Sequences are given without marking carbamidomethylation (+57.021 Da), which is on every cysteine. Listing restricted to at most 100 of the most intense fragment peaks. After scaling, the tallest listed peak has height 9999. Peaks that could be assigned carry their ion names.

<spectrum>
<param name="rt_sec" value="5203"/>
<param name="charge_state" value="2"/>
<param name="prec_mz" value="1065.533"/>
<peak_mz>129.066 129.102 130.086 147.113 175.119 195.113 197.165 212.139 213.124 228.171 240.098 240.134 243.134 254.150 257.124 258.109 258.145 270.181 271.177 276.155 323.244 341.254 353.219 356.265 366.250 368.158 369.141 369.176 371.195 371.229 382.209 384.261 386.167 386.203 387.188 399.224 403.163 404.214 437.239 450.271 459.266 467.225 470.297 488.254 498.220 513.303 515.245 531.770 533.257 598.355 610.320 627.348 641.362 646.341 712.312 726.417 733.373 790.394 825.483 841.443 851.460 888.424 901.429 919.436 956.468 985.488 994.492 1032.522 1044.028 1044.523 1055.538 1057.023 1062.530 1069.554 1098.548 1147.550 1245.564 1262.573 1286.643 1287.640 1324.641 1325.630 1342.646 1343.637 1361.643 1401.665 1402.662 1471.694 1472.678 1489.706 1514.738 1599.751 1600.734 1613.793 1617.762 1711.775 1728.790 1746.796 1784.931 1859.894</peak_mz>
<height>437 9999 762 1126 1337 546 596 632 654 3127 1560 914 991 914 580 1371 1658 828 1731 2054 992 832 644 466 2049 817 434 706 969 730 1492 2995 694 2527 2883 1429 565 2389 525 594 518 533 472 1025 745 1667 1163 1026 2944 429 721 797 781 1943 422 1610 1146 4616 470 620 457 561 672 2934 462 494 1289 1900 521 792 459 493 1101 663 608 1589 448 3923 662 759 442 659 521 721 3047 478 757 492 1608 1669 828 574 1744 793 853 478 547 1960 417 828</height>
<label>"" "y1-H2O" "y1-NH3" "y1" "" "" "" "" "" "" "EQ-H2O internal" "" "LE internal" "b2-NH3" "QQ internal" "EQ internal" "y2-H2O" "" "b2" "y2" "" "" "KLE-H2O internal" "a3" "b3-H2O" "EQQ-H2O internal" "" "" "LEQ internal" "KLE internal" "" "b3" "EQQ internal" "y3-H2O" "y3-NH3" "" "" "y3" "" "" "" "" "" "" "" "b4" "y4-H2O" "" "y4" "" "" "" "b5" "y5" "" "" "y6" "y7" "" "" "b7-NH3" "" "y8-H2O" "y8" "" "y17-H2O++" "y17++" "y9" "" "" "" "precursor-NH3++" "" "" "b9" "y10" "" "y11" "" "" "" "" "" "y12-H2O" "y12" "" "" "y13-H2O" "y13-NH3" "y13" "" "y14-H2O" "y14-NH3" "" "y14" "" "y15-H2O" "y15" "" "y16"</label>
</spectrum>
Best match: [+43.0058]-VKLEQQVDDLEGSLEQEK (0.99)
Modified residues: carbamylation on the N-terminus
Monoisotopic mass: 2129.0488 Da
Share of listed intensity explained: 69%
Observed mass: 2129.051 Da
Stretches of unproven order: none

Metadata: Organism of origin: Homo sapiens. Recorded for this sample: clinical group: histologically normal; time: fetal; material: heart; extract: basic reversed-phase peptide fractionation; method: basic reversed-phase fractionation, LTQ Orbitrap Elite; fraction: 06. Protein cleavage by trypsin. For these spectra the fragmentation method was HCD.